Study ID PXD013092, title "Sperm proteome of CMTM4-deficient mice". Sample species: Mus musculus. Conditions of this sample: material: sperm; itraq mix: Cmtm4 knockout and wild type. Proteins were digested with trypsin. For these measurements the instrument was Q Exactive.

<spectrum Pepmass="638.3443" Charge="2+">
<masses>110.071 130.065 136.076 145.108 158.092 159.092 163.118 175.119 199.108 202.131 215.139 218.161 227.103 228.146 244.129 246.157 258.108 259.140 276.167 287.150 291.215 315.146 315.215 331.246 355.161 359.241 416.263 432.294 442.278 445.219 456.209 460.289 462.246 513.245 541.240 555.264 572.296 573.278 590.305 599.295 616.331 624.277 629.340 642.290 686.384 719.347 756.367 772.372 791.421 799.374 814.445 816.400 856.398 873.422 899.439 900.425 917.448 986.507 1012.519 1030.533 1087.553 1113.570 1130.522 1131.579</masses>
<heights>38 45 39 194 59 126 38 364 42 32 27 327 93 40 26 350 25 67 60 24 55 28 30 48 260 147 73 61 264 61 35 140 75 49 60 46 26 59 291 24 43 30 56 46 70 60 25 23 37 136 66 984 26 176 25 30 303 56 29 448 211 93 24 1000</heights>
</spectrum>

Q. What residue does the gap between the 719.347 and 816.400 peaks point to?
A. Delta = 97.053; match: proline (P) (residue mass 97.053).

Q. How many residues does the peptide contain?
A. A total of 9 residues.

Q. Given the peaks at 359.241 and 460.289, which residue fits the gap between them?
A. The gap is 101.048, which matches threonine (T), residue mass 101.048.

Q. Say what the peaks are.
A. 816.400 is y6, 1030.533 is y8, 175.119 is y1, 246.157 is b1, 218.161 is a1, 917.448 is y7, 590.305 is y4, 442.278 is b3-H2O, 355.161 is internal PEQ, 145.108 is whole tag, 359.241 is b2, 460.289 is b3, 799.374 is y6-NH3, 159.092 is Imm-W, 227.103 is internal PE, 462.246 is y3, 686.384 is b5, 259.140 is y2-NH3, 814.445 is b6, 445.219 is y3-NH3, 432.294 is a3, 541.240 is internal PEQW, 276.167 is y2, 719.347 is y5, 573.278 is y4-NH3, 158.092 is y1-NH3, 629.340 is prec-H2O++, 331.246 is a2, 642.290 is internal PEQWT, 199.108 is internal TP, 456.209 is internal TPEQ, 900.425 is y7-NH3, 1012.519 is y8-H2O, 315.146 is internal QW, 215.139 is internal LT, 572.296 is y4-H2O, 258.108 is internal EQ, 899.439 is y7-H2O, 287.150 is internal QW-CO

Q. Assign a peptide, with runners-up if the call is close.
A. [+144.1021]-TLTPEQWTR [0.99]

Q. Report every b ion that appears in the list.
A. b1, b2, b3, b5 and b6.